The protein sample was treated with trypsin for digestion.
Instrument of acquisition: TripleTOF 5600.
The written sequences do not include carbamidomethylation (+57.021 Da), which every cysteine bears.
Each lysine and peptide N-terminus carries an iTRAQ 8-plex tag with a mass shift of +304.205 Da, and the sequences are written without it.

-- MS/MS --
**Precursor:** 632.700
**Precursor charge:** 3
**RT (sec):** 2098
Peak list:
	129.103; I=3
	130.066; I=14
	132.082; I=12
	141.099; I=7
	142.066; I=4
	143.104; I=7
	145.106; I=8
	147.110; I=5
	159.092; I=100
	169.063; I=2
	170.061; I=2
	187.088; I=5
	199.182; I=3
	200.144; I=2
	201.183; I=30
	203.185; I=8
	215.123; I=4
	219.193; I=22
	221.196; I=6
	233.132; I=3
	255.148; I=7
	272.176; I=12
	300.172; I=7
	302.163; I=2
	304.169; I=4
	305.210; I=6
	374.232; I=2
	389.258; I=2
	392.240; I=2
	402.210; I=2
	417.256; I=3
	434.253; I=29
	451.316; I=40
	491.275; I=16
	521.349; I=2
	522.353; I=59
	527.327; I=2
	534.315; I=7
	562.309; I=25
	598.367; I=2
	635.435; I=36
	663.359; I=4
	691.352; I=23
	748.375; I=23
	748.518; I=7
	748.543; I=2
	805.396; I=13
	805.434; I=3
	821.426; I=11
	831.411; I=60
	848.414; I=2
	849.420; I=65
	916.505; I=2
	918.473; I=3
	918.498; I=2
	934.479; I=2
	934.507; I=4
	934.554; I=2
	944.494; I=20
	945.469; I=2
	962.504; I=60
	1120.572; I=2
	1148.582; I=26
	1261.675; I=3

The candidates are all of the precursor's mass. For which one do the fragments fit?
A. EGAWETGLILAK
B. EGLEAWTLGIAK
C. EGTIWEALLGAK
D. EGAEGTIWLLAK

Result: D, EGAEGTIWLLAK. b and y ions that find a matching peak: 9 for A, 6 for B, 4 for C and 13 for D.

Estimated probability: 99%
Fragment matches: {"159.092": "imm(W)", "272.176": "internal IW-CO", "300.172": "internal IW", "305.210": "intact tag", "434.253": "b1", "451.316": "y1", "491.275": "b2", "522.353": "y2", "534.315": "a3", "562.309": "b3", "635.435": "y3", "663.359": "a4", "691.352": "b4", "748.375": "b5", "748.518": "y4", "821.426": "a6", "831.411": "b6-H2O", "849.420": "b6", "934.507": "a7", "944.494": "b7-H2O", "962.504": "b7", "1148.582": "b8", "1261.675": "b9"}